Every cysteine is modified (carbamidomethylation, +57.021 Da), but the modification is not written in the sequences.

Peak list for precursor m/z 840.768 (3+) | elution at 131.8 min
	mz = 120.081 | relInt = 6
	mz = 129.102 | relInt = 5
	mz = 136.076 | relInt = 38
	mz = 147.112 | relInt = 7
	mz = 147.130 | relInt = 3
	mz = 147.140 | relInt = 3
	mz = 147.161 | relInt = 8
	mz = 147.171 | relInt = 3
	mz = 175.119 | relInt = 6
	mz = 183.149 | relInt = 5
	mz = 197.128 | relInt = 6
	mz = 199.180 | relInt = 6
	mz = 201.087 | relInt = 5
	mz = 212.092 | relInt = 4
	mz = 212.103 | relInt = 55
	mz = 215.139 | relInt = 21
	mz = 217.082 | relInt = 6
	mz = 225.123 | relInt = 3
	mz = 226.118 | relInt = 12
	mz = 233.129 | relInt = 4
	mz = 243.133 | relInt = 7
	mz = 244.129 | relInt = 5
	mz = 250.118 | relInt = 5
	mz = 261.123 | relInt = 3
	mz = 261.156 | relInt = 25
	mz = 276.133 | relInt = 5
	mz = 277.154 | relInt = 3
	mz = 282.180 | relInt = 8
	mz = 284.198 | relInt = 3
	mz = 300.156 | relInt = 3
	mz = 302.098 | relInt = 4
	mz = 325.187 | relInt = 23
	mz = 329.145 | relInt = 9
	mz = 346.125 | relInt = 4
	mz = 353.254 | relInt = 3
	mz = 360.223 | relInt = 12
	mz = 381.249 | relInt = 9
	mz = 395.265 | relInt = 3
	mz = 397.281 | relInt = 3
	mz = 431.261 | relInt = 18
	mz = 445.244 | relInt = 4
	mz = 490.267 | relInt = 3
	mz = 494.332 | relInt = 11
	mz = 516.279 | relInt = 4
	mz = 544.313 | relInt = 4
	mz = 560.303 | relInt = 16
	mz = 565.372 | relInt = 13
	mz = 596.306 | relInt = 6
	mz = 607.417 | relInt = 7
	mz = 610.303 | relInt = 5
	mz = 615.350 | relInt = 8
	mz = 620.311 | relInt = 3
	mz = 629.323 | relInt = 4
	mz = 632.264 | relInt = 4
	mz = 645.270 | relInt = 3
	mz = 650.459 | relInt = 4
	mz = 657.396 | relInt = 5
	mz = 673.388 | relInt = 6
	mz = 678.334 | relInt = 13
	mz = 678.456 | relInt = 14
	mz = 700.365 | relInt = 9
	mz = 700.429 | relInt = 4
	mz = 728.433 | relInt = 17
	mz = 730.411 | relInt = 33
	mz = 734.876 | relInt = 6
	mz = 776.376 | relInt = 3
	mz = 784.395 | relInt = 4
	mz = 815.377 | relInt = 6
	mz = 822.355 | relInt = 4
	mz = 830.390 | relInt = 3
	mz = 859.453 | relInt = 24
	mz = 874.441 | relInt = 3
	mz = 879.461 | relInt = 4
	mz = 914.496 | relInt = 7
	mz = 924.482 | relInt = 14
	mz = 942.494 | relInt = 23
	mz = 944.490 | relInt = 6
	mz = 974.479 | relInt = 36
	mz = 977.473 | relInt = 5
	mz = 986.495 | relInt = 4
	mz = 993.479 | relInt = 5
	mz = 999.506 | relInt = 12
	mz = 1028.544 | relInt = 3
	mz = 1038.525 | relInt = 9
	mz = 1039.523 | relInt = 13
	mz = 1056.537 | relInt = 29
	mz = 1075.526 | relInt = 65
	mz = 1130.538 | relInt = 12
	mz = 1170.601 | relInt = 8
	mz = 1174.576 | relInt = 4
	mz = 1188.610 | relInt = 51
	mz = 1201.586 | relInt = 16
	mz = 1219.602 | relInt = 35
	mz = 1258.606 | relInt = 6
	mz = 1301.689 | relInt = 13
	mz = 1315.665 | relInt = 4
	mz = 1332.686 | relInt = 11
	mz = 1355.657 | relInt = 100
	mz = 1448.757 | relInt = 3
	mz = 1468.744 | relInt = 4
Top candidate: not identified
Precursor neutral mass: 2519.282 Da

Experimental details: Sample source (organism): Homo sapiens. The protein sample was treated with trypsin for digestion. Analysis was carried out on Orbitrap Fusion Lumos.